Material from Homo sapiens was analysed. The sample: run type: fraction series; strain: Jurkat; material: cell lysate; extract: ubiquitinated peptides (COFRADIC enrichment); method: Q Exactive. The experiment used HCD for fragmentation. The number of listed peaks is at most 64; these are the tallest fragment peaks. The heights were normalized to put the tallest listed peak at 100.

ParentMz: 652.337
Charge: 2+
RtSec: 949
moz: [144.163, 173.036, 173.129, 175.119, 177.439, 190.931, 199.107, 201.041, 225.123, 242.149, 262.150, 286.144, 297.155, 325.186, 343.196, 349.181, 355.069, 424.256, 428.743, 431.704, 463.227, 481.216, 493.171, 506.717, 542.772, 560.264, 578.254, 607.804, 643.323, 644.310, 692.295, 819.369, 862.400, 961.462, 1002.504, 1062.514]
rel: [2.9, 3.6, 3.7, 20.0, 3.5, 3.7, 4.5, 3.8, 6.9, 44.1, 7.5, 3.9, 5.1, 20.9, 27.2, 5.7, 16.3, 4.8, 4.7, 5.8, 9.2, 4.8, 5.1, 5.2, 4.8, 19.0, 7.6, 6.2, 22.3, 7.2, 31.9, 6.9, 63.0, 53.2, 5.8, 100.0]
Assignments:
m/z 175.119: y1
m/z 262.150: y2
m/z 349.181: y3
m/z 463.227: y4
m/z 578.254: y5
m/z 692.295: y6
m/z 1062.514: y9
m/z 242.149: b2
m/z 343.196: b3
m/z 225.123: b2-NH3
m/z 325.186: b3-H2O
m/z 643.323: parent-H2O(2+)
Best match: [+42.0106]-AKTLRNDNSSR [0.95]
Modified residues: acetylation on the N-terminus | Theoretical neutral mass: 1302.6640 Da | Explained intensity: 55% | Bond coverage: 8 of 10